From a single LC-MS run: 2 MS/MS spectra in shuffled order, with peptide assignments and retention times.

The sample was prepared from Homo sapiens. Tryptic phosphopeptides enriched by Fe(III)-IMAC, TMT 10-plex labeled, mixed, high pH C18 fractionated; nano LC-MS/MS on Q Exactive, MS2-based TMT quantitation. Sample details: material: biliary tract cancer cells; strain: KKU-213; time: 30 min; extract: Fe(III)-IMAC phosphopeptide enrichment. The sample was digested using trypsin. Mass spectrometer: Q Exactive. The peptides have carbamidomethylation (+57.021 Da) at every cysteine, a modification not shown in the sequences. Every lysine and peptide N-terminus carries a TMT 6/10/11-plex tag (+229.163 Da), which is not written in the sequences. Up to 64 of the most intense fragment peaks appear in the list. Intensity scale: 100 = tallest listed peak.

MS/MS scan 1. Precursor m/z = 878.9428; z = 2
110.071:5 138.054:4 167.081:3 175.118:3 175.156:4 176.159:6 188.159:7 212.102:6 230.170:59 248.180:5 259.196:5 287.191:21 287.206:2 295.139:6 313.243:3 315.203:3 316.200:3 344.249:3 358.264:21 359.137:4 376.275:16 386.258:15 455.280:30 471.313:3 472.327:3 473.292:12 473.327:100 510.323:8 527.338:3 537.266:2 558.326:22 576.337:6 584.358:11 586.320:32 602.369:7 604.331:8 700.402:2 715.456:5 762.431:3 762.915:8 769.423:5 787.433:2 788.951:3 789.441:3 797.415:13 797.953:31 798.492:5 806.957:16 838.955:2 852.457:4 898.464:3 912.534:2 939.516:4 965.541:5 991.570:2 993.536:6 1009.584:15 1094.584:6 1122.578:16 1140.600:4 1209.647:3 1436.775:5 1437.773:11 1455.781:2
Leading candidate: GVS[Phospho]MPNM[Oxidation]LEPK
Certainty: 99%
Peak labels:
212.10: int. PN
230.17: whole tag
259.20: a1
287.19: b1
358.26: a2
359.14: int. PNM[Oxidation]
376.28: y1
386.26: b2
455.28: b3-H3PO4
473.33: y2
584.36: y3-H2O
586.32: b4-H3PO4
602.37: y3
715.46: y4
797.42: b6-H3PO4
798.49: y5-CH4SO
912.53: y6-CH4SO
1009.58: y7-CH4SO
Retention time: 66.5 min

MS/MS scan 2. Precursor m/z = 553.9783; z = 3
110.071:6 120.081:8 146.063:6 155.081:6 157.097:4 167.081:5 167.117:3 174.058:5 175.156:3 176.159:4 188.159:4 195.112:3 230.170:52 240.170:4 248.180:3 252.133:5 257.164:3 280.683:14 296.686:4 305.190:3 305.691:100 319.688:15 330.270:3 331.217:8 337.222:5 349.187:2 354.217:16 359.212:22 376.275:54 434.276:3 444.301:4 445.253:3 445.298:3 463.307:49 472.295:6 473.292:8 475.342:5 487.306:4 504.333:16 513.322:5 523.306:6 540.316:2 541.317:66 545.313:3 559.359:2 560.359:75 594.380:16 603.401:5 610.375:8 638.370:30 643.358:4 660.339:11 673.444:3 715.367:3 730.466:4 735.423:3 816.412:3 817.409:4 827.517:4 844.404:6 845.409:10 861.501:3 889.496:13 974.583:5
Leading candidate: ELS[Phospho]PPPGLPSK
Certainty: 99%
Peak labels:
155.08: int. PG
167.12: int. PP-CO
195.11: int. PP
230.17: whole tag
252.13: int. PPG
280.68: y3^2
331.22: a1
337.22: y4^2
349.19: int. PPPG
359.21: b1
376.28: y1
444.30: a2
445.30: y2-H2O
463.31: y2
472.30: b2
541.32: b3-H3PO4
560.36: y3
638.37: b4-H3PO4
673.44: y4
730.47: y5
735.42: b5-H3PO4
827.52: y6
889.50: b7-H3PO4
Retention time: 68.5 min